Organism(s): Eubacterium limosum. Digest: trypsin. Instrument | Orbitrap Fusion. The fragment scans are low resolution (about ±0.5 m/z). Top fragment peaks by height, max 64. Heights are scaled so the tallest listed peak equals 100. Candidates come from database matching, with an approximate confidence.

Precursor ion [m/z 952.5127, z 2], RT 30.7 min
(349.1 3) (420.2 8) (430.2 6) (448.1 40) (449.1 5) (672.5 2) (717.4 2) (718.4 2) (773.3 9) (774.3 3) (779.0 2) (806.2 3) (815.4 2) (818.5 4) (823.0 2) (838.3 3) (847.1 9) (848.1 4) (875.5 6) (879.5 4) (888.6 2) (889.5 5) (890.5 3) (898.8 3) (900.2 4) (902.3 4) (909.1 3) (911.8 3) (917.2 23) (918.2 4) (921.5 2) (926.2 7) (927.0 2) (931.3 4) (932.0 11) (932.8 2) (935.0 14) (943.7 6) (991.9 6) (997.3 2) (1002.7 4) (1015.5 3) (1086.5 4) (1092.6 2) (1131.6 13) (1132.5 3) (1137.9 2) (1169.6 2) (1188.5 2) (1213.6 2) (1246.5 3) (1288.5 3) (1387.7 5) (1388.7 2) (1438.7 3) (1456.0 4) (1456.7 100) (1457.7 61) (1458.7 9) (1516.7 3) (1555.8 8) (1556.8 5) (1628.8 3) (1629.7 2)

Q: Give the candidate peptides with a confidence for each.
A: GPGHVPLDEIATTVQLEK (confidence 99%)

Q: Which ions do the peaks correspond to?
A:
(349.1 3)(b4) (420.2 8)(a5) (430.2 6)(b5-H2O) (448.1 40)(b5) (449.1 5)(b5 iso1) (672.5 2)(?) (717.4 2)(y6) (718.4 2)(?) (773.3 9)(b8) (774.3 3)(b8 iso1) (779.0 2)(?) (806.2 3)(?) (815.4 2)(?) (818.5 4)(y7) (823.0 2)(?) (838.3 3)(?) (847.1 9)(y15 2+) (848.1 4)(?) (875.5 6)(y16 2+) (879.5 4)(?) (888.6 2)(?) (889.5 5)(y8) (890.5 3)(y8 iso1) (898.8 3)(?) (900.2 4)(?) (902.3 4)(b9) (909.1 3)(?) (911.8 3)(?) (917.2 23)(?) (918.2 4)(?) (921.5 2)(?) (926.2 7)(?) (927.0 2)(?) (931.3 4)(?) (932.0 11)(?) (932.8 2)(?) (935.0 14)(?) (943.7 6)(precursor-H2O 2+) (991.9 6)(?) (997.3 2)(?) (1002.7 4)(y9) (1015.5 3)(b10) (1086.5 4)(b11) (1092.6 2)(?) (1131.6 13)(y10) (1132.5 3)(y10 iso1) (1137.9 2)(?) (1169.6 2)(b12-H2O) (1188.5 2)(?) (1213.6 2)(?) (1246.5 3)(y11) (1288.5 3)(b13) (1387.7 5)(b14) (1388.7 2)(b14 iso1) (1438.7 3)(y13-H2O) (1456.0 4)(?) (1456.7 100)(y13) (1457.7 61)(y13 iso1) (1458.7 9)(?) (1516.7 3)(?) (1555.8 8)(y14) (1556.8 5)(y14 iso1) (1628.8 3)(b16) (1629.7 2)(b16 iso1)

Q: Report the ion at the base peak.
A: m/z 1456.7 corresponds to y13, i.e. the last 13 residues (PLDEIATTVQLEK), charge 1+.

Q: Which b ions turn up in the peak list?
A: b4, b5, b8, b9, b10, b11, b13, b14 and b16.